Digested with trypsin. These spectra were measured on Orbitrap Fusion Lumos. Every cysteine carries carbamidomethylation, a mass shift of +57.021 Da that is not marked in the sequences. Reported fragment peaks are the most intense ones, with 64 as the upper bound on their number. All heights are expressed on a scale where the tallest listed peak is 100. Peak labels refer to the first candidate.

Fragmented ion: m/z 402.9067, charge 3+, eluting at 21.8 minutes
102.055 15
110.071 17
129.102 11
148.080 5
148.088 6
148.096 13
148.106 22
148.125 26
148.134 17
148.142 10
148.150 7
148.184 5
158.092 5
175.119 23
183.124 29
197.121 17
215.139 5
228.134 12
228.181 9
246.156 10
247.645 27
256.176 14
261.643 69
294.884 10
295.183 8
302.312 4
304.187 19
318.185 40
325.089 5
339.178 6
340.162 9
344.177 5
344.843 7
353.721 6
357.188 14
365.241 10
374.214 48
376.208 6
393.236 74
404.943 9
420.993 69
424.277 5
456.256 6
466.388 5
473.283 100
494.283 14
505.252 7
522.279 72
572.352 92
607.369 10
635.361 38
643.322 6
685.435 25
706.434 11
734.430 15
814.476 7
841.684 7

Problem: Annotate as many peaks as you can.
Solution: {"175.119": "y1", "246.156": "y2", "374.214": "y3", "473.283": "y4", "572.352": "y5", "685.435": "y6", "814.476": "y7", "256.176": "b2", "393.236": "b3", "197.121": "b3^2+", "522.279": "b4", "261.643": "b4^2+", "635.361": "b5", "318.185": "b5^2+", "734.430": "b6", "158.092": "y1-NH3", "357.188": "y3-NH3", "456.256": "y4-NH3", "376.208": "b3-NH3", "505.252": "b4-NH3", "228.181": "a2", "365.241": "a3", "494.283": "a4", "607.369": "a5", "706.434": "a6", "228.134": "int(VQ)", "102.055": "E immonium", "110.071": "H immonium"}

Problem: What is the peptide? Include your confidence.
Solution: RVHELVVQAR
Confidence: 0.99

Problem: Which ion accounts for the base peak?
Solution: The peak at m/z 473.283 is y4: the last 4 residues (VQAR), charge 1+.

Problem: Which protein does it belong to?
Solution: Protocadherin-16 (DCHS1, Q96JQ0), residues 326 to 335.

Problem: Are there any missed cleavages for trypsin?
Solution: missed=1; after R1.

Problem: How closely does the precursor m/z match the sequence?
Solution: Against the calculated m/z of 402.9070, the error is -0.8 ppm.